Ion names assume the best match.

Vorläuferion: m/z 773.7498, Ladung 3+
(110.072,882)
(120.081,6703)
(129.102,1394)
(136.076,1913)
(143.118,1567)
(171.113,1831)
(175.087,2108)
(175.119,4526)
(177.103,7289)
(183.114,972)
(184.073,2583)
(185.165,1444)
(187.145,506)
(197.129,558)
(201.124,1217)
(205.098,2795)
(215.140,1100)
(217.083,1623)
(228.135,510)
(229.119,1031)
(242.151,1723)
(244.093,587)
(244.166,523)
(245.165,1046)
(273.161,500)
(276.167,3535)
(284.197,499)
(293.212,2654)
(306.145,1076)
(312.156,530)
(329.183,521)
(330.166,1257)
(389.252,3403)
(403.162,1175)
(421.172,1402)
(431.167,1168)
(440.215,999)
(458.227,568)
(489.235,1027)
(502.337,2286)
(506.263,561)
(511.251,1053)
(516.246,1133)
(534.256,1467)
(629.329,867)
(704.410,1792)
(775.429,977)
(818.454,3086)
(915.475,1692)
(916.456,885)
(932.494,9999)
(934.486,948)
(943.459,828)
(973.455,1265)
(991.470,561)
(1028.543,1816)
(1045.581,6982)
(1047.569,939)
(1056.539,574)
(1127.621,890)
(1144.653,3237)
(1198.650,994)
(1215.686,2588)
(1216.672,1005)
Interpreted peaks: y7 at 932.494, a2 at 177.103, y8 at 1045.581, imm(F) at 120.081, y1 at 175.119, y2 at 276.167, y3 at 389.252, y9 at 1144.653, y6 at 818.454, b2 at 205.098, y10 at 1215.686, y4 at 502.337, internal GL at 171.113, y5 at 704.410, internal AGL at 242.151, y7-NH3 at 915.475, internal TD at 217.083, internal GL-CO at 143.118, b5 at 534.256, b4 at 421.172, b10-H2O at 973.455, internal TDL at 330.166, internal DL-CO at 201.124, b4-H2O at 403.162, internal NNW[Oxidation] at 431.167, b5-H2O at 516.246, internal LT at 215.140, b3 at 306.145, internal DL at 229.119, y10-NH3 at 1198.650, y9-NH3 at 1127.621, b6-H2O at 629.329, internal DAG at 244.093, b10 at 991.470, a5 at 506.263, internal LT-H2O at 197.129, internal TDL-H2O at 312.156, internal LN at 228.135, internal LT-CO at 187.145, internal LAV at 284.197
Sequence: GFTDLLTDAGLAVLNNW[Oxidation]LLTR
Confidence: 90%
Alternative assignments: -
Molecular formula: C105H167N27O32
Calculated mass: 2318.2270 Da
Protein match: Elongation factor 1-beta (NCU06035, Q7S4F0)
Position in protein: 2-22

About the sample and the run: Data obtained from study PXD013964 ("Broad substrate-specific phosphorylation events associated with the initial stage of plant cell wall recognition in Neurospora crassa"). Sample from Neurospora crassa. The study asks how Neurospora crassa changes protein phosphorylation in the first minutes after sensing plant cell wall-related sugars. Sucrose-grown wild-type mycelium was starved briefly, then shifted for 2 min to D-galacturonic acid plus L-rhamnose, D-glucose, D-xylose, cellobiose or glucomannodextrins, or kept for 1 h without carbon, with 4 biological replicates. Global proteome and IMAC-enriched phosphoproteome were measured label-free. Sample conditions: strain: FGSC 2489; genotype: wild type; medium: Vogel's salts, pre-grown on 2% sucrose; treatment: cellobiose; dose: 0.5%; time: 2 minute. Proteins were subjected to digestion with trypsin. Instrument: Q Exactive.